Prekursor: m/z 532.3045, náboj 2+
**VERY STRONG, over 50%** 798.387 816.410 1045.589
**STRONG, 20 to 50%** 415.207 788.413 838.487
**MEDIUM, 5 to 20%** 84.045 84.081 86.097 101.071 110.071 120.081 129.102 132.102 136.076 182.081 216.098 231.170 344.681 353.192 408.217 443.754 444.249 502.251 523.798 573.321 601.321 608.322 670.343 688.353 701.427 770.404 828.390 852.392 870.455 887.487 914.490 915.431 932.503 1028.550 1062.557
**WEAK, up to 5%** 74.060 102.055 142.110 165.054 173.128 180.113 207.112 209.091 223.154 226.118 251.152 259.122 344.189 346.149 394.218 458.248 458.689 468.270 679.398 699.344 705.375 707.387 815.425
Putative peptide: QPHRVSQVL (99%)
Mods: none
Chemical formula: C46H78N16O13
Matched intensity: 41%
Bond coverage: 6 of 8
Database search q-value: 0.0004
From protein: Rap guanine nucleotide exchange factor 6 (RAPGEF6, Q8TEU7)
Organism: Homo sapiens
Observed mass: 1062.594 Da
Order taken from the database: R4-S6
Labelled peaks: 84.05 Q-17 immonium; 86.10 L/I immonium; 101.07 a(1); 110.07 H immonium; 132.10 y(1); 209.09 b(2)-17; 216.10 internal SQ; 226.12 b(2); 231.17 y(2); 344.19 b(6)-18(2+); 344.68 b(6)-17(2+); 346.15 b(3)-17; 353.19 b(6)(2+); 408.22 b(7)-18(2+); 458.25 b(8)-17(2+); 468.27 y(8)(2+); 502.25 b(4)-17; 601.32 b(5)-17; 688.35 b(6)-17; 701.43 y(6); 705.38 b(6); 815.43 b(7)-18; 816.41 b(7)-17; 838.49 y(7); 914.49 b(8)-18; 932.50 b(8)

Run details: Biological source: Homo sapiens. Conditions of this sample: extract: MHC class I immunoprecipitated peptides. No enzymatic digestion preceded the measurement of these peptides. Tandem mass spectra were obtained on orbitrap.